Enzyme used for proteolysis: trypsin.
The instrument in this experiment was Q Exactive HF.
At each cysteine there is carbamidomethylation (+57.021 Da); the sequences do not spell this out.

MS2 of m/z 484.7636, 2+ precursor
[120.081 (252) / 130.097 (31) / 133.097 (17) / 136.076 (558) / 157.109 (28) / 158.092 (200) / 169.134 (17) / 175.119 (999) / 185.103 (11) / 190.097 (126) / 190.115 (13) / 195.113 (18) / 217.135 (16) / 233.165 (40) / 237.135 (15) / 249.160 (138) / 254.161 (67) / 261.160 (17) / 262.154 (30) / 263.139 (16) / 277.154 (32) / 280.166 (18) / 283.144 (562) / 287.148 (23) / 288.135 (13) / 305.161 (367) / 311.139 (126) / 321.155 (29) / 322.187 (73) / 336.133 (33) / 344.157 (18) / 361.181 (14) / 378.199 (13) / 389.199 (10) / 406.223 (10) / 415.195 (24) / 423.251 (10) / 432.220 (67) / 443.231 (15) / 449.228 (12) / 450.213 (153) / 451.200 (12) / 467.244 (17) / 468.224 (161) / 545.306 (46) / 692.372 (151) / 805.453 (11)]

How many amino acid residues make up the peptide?
8 amino acid residues.

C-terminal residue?
The residue is arginine (R).

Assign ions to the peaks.
175.12 is y_1 +R, 361.18 is y_3 +GE, 432.22 is y_4 +A, 545.31 is y_5 +I, 692.37 is y_6 +F, 805.45 is y_7 +I, 277.15 is b_2 +YI, 157.11 is y_1-H2O, 158.09 is y_1-NH3, 344.16 is y_3-NH3, 415.20 is y_4-NH3, 249.16 is a_2, 233.17 is internal IF-CO, 261.16 is internal IF, 120.08 is F immonium, 136.08 is Y immonium

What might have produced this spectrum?
YIFIAGER
Match confidence: 0.99

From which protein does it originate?
Cold-shock protein (PMI2984, B4EZZ5, Proteus mirabilis), residues 70 to 77.